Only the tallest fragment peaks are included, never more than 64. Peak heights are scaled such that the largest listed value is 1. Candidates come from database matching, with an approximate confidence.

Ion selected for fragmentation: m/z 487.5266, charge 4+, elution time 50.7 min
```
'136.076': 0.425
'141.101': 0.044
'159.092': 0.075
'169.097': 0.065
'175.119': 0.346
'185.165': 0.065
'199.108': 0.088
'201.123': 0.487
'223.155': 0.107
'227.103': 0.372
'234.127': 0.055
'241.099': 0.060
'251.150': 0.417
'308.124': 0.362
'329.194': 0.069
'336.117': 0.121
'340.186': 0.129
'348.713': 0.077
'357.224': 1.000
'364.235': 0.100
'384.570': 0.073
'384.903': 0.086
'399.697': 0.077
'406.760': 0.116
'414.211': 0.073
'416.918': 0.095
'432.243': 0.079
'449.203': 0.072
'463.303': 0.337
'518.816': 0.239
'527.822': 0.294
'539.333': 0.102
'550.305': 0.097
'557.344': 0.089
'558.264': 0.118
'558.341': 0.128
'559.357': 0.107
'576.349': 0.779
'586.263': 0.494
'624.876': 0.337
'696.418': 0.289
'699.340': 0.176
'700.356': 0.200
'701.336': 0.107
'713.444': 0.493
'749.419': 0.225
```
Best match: [+57.0215]-DYLHLPPEIVPATLRR (confidence 70%)
Neutral mass: 1946.077 Da
What each peak is:
136.076  imm(Y)
141.101  internal-PA-CO
169.097  internal-PA
175.119  y1
199.108  internal-PE-CO
223.155  internal-LH-CO
227.103  internal-PE
251.150  internal-LH
308.124  a2
336.117  b2
340.186  internal-PEI
348.713  y6-NH3++
357.224  y6++
364.235  internal-LHL
384.570  y10+++
384.903  y10+++ isotope
406.760  y7++
414.211  internal-YLH
416.918  y11+++
449.203  b3
463.303  y8++
518.816  y9-H2O++
527.822  y9++
539.333  internal-PATLR
558.264  a4
576.349  y10++
586.263  b4
624.876  y11++
696.418  y6-NH3
699.340  b5
713.444  y6

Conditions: This one is from Homo sapiens. The sample: strain: HEK293T; material: cells; treatment: paclitaxel (mitotic arrest); time: mitosis; medium: DMEM with 10% fetal bovine serum; extract: anti-FLAG immunoprecipitation, in-gel digest. Cleavage enzyme: trypsin. Spectra from Q Exactive HF, fragmentation method HCD.